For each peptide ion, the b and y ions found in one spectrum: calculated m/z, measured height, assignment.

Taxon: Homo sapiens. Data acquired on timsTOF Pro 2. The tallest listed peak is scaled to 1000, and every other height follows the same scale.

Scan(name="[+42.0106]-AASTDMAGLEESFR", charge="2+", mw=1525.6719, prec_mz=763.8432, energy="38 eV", mz_array=[272.124, 322.187, 373.172, 409.219, 488.199, 538.262, 619.239, 667.305, 690.276, 747.298, 780.389, 837.410, 860.382, 908.447, 989.424, 1039.488, 1154.515, 1255.562, 1342.594], intensity_array=[93, 46, 31, 141, 382, 81, 82, 340, 121, 76, 181, 1000, 56, 594, 38, 229, 157, 95, 41], ann=["b3", "y2", "b4", "y3", "b5", "y4", "b6", "y5", "b7", "b8", "y6", "y7", "b9", "y8", "b10", "y9", "y10", "y11", "y12"])

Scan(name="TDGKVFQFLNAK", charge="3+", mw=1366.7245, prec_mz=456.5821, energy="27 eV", mz_array=[218.150, 332.193, 445.277, 483.774, 547.821, 576.332, 592.345, 633.846, 648.335, 720.404, 776.394, 867.472, 966.541], intensity_array=[527, 107, 938, 669, 768, 929, 616, 1000, 384, 482, 589, 571, 464], ann=["y2", "y3", "y4", "y8++", "y9++", "y10++", "y5", "y11++", "b6", "y6", "b7", "y7", "y8"])

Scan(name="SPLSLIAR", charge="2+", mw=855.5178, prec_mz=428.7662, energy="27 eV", mz_array=[246.156, 298.176, 359.240, 385.208, 472.324, 498.292, 559.356, 611.376, 672.440, 769.493], intensity_array=[222, 177, 116, 55, 224, 63, 831, 143, 1000, 59], ann=["y2", "b3", "y3", "b4", "y4", "b5", "y5", "b6", "y6", "y7"])

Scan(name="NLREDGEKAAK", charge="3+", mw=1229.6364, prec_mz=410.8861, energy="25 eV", mz_array=[218.150, 228.134, 289.187, 302.177, 417.282, 424.211, 471.736, 502.262, 507.254, 513.278, 542.773, 546.325, 558.804, 603.346, 628.305, 685.326, 718.373, 814.369, 847.416, 942.464, 1013.501], intensity_array=[446, 199, 365, 661, 634, 317, 301, 607, 500, 452, 263, 59, 1000, 323, 909, 258, 247, 575, 258, 145, 237], ann=["y2", "b2", "y3", "y6++", "y4", "y8++", "b8++", "y9++", "b9++", "b4", "b10++", "y5", "y10++", "y6", "b5", "b6", "y7", "b7", "y8", "b8", "b9"])